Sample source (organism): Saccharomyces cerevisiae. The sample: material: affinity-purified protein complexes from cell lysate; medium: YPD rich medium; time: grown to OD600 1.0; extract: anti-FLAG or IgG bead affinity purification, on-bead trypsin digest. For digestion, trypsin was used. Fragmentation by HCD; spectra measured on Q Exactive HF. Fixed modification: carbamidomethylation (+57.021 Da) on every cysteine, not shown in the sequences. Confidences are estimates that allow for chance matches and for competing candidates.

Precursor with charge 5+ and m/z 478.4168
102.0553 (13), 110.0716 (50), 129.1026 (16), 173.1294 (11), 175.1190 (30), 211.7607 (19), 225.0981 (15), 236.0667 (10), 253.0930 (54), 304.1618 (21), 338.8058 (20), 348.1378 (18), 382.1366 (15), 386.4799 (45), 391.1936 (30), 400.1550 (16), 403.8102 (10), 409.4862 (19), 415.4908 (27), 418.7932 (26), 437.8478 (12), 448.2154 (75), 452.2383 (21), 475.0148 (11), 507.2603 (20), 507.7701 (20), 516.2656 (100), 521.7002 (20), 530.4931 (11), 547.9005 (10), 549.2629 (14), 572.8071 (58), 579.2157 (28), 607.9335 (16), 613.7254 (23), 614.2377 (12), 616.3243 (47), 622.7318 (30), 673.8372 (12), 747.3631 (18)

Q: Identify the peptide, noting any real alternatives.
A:
1. DHEQEHEHDSLQRPTTGSER - 99%

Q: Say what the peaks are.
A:
102.0553  imm. E
110.0716  imm. H
175.1190  y(1)
225.0981  a(2)
253.0930  b(2)
304.1618  y(2)
348.1378  b(8) 3+
382.1366  b(3)
386.4799  b(9) 3+
391.1936  y(3)
415.4908  b(10) 3+
448.2154  y(4)
452.2383  y(8) 2+
475.0148  parent-NH3 5+
507.2603  y(9)-H2O 2+
516.2656  y(9) 2+
521.7002  b(8) 2+
547.9005  b(13) 3+
549.2629  y(5)
572.8071  y(10) 2+
579.2157  b(9) 2+
613.7254  b(10)-H2O 2+
616.3243  y(11) 2+
622.7318  b(10) 2+
673.8372  y(12) 2+
747.3631  y(7)

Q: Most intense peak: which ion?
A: The peak at m/z 516.2656 belongs to y(9) 2+, i.e. the last 9 residues (QRPTTGSER), charge 2+.

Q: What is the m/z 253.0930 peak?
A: The identity of the m/z 253.0930 peak is b(2): the first 2 residues (DH), charge 1+.

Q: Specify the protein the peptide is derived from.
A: Flippase kinase 1 (FPK1, P53739), residues 13 to 32.